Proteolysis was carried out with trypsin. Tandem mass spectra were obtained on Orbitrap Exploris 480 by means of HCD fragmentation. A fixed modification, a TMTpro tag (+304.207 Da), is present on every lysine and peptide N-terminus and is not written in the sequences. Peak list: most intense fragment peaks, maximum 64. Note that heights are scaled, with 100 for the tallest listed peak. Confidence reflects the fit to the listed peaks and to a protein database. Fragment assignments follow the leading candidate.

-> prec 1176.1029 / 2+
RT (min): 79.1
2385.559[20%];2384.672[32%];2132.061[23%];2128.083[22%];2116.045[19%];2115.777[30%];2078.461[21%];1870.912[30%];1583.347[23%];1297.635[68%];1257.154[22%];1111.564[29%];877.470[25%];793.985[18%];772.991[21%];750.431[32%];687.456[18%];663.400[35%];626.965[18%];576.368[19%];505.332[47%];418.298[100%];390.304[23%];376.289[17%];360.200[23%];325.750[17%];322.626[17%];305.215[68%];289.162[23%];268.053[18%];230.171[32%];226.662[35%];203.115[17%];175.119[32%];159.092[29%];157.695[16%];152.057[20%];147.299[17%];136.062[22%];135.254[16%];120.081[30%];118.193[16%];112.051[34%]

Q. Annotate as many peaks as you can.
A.
175.119	y1
289.162	y3
360.200	y4
877.470	y8
1111.564	y10
418.298	b1
505.332	b2
576.368	b3
663.400	b4
750.431	b5
390.304	a1
120.081	imm F
159.092	imm W
305.215	cleaved tag

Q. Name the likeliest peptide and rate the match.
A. LSASSLTM[+15.9949]ESFAFLWAGGR - 99%

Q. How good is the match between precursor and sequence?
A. The m/z calculates to 1176.1049, so the error is -1.7 ppm.